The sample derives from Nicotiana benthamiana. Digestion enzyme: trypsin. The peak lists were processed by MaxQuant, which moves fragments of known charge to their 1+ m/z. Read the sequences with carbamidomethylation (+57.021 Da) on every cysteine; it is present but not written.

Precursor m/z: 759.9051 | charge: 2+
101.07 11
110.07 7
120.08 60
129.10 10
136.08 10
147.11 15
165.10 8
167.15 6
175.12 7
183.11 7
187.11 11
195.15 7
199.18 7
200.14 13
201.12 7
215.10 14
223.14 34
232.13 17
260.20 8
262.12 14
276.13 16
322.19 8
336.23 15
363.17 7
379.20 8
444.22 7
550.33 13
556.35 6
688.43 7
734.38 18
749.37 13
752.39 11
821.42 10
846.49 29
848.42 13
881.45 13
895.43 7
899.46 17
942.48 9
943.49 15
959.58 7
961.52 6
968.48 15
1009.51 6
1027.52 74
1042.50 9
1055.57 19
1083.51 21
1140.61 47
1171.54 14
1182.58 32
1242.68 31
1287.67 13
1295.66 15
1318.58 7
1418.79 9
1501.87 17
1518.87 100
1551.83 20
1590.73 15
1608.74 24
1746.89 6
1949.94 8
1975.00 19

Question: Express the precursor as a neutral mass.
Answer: With 1.00728 as the proton mass, (m/z − 1.00728) × 2 = 1517.796 Da.

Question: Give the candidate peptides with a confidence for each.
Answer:
1. LHTVVDSFQIFNV (prob. 90%)

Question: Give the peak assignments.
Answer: imm Q 101.07 | imm H 110.07 | imm F 120.08 | y2-NH3 215.10 | y2 232.13 | int(SFQ) 363.17 | y3 379.20 | b7-H2O 734.38 | b7 752.39 | b8-H2O 881.45 | b8 899.46 | b9-H2O 1009.51 | b9 1027.52 | b10 1140.61 | b11 1287.67

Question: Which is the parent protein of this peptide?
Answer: PsbP-like protein 1, chloroplastic (LOC104249728, A0A1U7YZF3, Nicotiana sylvestris), residues 226 to 238 (shared; other genes: 1).

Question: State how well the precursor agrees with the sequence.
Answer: Compared with the calculated m/z (759.9012), the error amounts to +5.1 ppm.

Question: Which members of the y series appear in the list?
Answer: y2 and y3.